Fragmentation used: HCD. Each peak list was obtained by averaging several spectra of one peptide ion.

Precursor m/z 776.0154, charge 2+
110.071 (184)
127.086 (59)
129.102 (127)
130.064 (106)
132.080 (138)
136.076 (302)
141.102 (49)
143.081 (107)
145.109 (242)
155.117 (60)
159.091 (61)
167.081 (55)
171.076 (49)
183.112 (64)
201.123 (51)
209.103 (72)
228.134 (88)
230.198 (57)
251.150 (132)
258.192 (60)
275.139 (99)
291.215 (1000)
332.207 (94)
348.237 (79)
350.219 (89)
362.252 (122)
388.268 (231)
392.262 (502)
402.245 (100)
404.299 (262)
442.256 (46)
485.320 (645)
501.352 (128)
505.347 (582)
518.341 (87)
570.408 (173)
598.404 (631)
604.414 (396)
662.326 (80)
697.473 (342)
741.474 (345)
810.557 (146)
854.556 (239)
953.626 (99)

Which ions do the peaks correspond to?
{"110.071": "imm(H)", "145.109": "whole tag", "228.134": "internal LN", "230.198": "a(1)", "251.150": "internal LH", "258.192": "b(1)", "291.215": "y(1)", "350.219": "internal VLH", "392.262": "y(2)", "485.320": "b(3)", "505.347": "y(3)", "570.408": "a(4)", "598.404": "b(4)", "604.414": "y(4)", "697.473": "b(5)", "741.474": "y(5)", "810.557": "b(6)", "854.556": "y(6)", "953.626": "y(7)"}

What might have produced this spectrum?
1. (+144.10)-ILNLVLHVLTK(+144.10): almost certain, 99%

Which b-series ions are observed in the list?
b1, b3, b4, b5 and b6.

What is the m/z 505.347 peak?
Assignment for m/z 505.347: y(3), i.e. the last 3 residues (LTK), charge 1+.